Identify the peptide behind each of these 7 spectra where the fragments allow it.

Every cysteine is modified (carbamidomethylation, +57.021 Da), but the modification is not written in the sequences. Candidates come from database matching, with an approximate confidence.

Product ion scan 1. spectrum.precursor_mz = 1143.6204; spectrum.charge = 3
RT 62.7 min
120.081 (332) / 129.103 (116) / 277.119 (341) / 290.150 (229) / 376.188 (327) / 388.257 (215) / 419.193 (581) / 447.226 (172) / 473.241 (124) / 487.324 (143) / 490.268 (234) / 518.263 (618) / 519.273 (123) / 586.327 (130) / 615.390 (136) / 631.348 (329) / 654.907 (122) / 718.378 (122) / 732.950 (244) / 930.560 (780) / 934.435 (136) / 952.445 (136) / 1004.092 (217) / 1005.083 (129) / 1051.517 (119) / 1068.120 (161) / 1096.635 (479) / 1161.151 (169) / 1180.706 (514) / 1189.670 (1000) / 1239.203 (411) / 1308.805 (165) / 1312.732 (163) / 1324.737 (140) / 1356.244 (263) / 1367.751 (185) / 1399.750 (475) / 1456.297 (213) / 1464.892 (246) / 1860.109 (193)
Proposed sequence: AAFEVLSSM[Oxidation]VGEGGAFPQAVGVKPQNLLQVLQK, near certain
Peak labels: {"immonium F": 120.08, "y1-H2O+": 129.10, "int FE": 277.12, "b3+": 290.15, "int FEV": 376.19, "y3+": 388.26, "b4+": 419.19, "int AFEV": 447.23, "y4+": 487.32, "a5+": 490.27, "b5+": 518.26, "y5+": 615.39, "b6+": 631.35, "y11++": 654.91, "b7+": 718.38, "y13++": 732.95, "y17++": 930.56, "b9-H2O+": 934.44, "b9+": 952.45, "y18++": 1004.09, "b10+": 1051.52, "y20++": 1068.12, "y21++": 1096.64, "y22++": 1161.15, "y10+": 1180.71, "y23++": 1189.67, "y24++": 1239.20, "y11+": 1308.81, "y25++": 1312.73, "y26++": 1356.24, "y27-CH4SO++": 1367.75, "y27++": 1399.75, "y28++": 1456.30, "y13+": 1464.89, "y17+": 1860.11}

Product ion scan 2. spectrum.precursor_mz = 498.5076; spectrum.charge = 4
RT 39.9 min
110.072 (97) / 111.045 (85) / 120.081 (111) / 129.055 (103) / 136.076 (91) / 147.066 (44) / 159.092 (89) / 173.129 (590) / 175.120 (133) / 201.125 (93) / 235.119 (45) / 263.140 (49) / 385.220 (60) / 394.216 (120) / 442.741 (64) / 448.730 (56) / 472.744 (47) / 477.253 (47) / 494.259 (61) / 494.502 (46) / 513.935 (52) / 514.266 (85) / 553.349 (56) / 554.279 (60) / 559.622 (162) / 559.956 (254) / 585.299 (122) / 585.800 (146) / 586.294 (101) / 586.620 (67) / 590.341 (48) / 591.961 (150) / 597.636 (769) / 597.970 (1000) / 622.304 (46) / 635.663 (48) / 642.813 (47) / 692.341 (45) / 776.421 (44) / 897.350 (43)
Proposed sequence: SINHRVDASSMWLYRR, near certain
Peak labels: {"immonium H": 110.07, "immonium Y": 136.08, "immonium W": 159.09, "a2+": 173.13, "y1+": 175.12, "b2+": 201.13, "y12+++": 513.94, "y12+++ iso1": 514.27, "y13+++": 559.62, "y13+++ iso1": 559.96, "y9++": 585.30, "y9++ iso1": 585.80, "y4-NH3+": 590.34, "y14+++": 597.64, "y14+++ iso1": 597.97, "y10++": 642.81, "y11++": 692.34, "y5-NH3+": 776.42}

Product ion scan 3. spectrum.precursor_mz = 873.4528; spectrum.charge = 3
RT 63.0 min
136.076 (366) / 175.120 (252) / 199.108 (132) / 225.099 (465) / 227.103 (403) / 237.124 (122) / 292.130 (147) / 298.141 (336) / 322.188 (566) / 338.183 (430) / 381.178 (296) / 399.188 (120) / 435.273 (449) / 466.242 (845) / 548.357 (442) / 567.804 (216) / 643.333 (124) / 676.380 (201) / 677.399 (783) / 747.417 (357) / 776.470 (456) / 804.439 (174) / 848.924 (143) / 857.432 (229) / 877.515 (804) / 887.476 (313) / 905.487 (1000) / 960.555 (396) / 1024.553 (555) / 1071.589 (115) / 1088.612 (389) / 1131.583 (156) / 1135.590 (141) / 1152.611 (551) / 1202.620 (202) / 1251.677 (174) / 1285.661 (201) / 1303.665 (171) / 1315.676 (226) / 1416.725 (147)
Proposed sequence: SHLQPLAGTPEATYQM[Oxidation]TVELLFR, near certain
Peak labels: {"immonium Y": 136.08, "y1+": 175.12, "int TP": 199.11, "b2+": 225.10, "int PE": 227.10, "int YQ": 292.13, "int PEA": 298.14, "y2+": 322.19, "b3+": 338.18, "int TPEA": 399.19, "y3+": 435.27, "b4+": 466.24, "y4+": 548.36, "y9-H2O++": 567.80, "b13-H2O++": 643.33, "b6+": 676.38, "y5+": 677.40, "b7+": 747.42, "y6+": 776.47, "b8+": 804.44, "y14-NH3++": 848.92, "y14++": 857.43, "y7+": 877.52, "b9-H2O+": 887.48, "b9+": 905.49, "y8-CH4SO+": 960.56, "y8+": 1024.55, "y9-CH4SO+": 1088.61, "b11+": 1131.58, "y9-NH3+": 1135.59, "y9+": 1152.61, "b12+": 1202.62, "y10-CH4SO+": 1251.68, "b13-H2O+": 1285.66, "b13+": 1303.67, "y10+": 1315.68, "y11+": 1416.73}

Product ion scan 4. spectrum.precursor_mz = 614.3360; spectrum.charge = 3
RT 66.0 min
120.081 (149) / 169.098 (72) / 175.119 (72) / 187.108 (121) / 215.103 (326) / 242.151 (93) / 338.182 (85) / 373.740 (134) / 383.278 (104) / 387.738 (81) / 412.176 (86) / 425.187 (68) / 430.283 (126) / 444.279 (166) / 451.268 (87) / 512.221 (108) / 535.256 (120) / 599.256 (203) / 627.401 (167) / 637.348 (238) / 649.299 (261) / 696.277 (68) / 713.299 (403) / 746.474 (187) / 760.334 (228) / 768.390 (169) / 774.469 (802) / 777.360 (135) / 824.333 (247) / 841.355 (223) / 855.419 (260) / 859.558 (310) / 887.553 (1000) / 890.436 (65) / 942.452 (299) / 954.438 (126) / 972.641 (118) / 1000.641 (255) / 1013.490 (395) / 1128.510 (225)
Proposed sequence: LLRPFFLLQNSSMM[Oxidation]K, toss-up / LLRPFFLLQNSSM[Oxidation]MK, toss-up
Same sequence; the site is what is uncertain.
Peak labels (first sequence): {"immonium F": 120.08, "int LQ": 242.15, "b3+": 383.28, "b6++": 387.74, "y7-H2O++": 412.18, "y3+": 425.19, "b7++": 444.28, "y4+": 512.22, "y5-CH4SO+": 535.26, "y5+": 599.26, "b5+": 627.40, "y6-CH4SO+": 649.30, "y6-NH3+": 696.28, "y6+": 713.30, "a6+": 746.47, "b6+": 774.47, "y7-CH4SO+": 777.36, "y7-NH3+": 824.33, "y7+": 841.36, "a7+": 859.56, "b7+": 887.55, "y8-CH4SO+": 890.44, "y8+": 954.44, "a8+": 972.64, "b8+": 1000.64}
Likely co-fragmented peptide: VDASSMWLYR (2+, m/z 614.30): y1+ 175.12, b2+ 215.10, y2+ 338.18, y3+ 451.27, y4+ 637.35, y5+ 768.39, y6+ 855.42, y7+ 942.45, y8+ 1013.49

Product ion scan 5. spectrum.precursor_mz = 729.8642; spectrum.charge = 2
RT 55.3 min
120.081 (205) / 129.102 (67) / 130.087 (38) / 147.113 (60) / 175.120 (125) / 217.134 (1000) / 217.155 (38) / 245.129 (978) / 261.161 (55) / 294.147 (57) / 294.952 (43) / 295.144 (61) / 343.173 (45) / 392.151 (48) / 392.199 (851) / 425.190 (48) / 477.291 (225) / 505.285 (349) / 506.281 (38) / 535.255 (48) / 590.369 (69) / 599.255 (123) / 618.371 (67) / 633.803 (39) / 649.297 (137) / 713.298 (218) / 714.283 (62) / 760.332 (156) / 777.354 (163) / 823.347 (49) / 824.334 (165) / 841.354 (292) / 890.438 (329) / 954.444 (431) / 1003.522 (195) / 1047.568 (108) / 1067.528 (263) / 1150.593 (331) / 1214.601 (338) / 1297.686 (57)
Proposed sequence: PFFLLQNSSMM[Oxidation]K, very likely / PFFLLQNSSM[Oxidation]MK, long shot
Same sequence; the site is what is uncertain.
Peak labels (first sequence): {"immonium F": 120.08, "y1-H2O+": 129.10, "y1-NH3+": 130.09, "y1+": 147.11, "a2+": 217.13, "b2+": 245.13, "int FL": 261.16, "y2+": 294.15, "int FF": 295.14, "b3+": 392.20, "y3+": 425.19, "a4+": 477.29, "b4+": 505.29, "y5-CH4SO+": 535.26, "a5+": 590.37, "y5+": 599.26, "b5+": 618.37, "y6-CH4SO+": 649.30, "y6+": 713.30, "y7-CH4SO+": 777.35, "y7-H2O+": 823.35, "y7-NH3+": 824.33, "y7+": 841.35, "y8-CH4SO+": 890.44, "y8+": 954.44, "y9-CH4SO+": 1003.52, "y9+": 1067.53, "y10-CH4SO+": 1150.59, "y10+": 1214.60}

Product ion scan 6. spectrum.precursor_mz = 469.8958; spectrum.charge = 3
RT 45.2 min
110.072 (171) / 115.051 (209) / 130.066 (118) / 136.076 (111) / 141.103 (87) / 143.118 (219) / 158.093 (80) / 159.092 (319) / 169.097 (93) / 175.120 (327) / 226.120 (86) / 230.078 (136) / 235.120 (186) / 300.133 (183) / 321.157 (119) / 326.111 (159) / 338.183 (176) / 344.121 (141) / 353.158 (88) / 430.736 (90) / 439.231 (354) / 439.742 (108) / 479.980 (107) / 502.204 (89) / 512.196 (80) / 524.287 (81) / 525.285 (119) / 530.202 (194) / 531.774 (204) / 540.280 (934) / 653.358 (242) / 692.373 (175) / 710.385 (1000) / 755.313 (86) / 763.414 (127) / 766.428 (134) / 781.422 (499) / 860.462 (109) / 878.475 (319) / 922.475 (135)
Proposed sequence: GGGGDWPAGLTTYR, near certain
Peak labels: {"b2+": 115.05, "immonium Y": 136.08, "int PA-CO": 141.10, "y1-NH3+": 158.09, "immonium W": 159.09, "int PA": 169.10, "y1+": 175.12, "int PAG": 226.12, "int GGD": 230.08, "y2-NH3+": 321.16, "b5-H2O+": 326.11, "y2+": 338.18, "b5+": 344.12, "y8-H2O++": 430.74, "y3+": 439.23, "y8++": 439.74, "a6+": 502.20, "b6-H2O+": 512.20, "b6+": 530.20, "y4+": 540.28, "y5+": 653.36, "y6-H2O+": 692.37, "y6+": 710.39, "b9+": 755.31, "y7-H2O+": 763.41, "y7+": 781.42, "y8-H2O+": 860.46, "y8+": 878.48}

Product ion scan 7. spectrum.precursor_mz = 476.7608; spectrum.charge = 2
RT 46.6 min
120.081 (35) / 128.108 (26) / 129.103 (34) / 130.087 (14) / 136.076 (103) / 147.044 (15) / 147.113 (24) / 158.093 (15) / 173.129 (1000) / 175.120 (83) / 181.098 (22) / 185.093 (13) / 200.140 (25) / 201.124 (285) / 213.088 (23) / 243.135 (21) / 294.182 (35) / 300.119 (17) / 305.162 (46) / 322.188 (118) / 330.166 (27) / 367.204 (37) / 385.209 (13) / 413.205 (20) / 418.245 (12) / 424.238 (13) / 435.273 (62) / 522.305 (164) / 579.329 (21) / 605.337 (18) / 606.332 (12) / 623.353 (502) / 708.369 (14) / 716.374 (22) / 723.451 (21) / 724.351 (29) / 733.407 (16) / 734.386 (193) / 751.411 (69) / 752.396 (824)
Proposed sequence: SLQ[Deamidated]TSLFR, near certain
Peak labels: {"immonium F": 120.08, "y1-NH3+": 158.09, "a2+": 173.13, "y1+": 175.12, "b2+": 201.12, "int LQ[Deamidated]": 243.14, "y2-NH3+": 305.16, "y2+": 322.19, "b3+": 330.17, "b4-H2O+": 413.21, "y3-NH3+": 418.25, "y7-H2O++": 424.24, "y3+": 435.27, "y4+": 522.31, "y5-H2O+": 605.34, "y5-NH3+": 606.33, "y5+": 623.35, "y6-H2O+": 734.39, "y6+": 752.40}

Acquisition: The sample derives from Homo sapiens. The peptides result from digestion with trypsin. Fragmentation: HCD.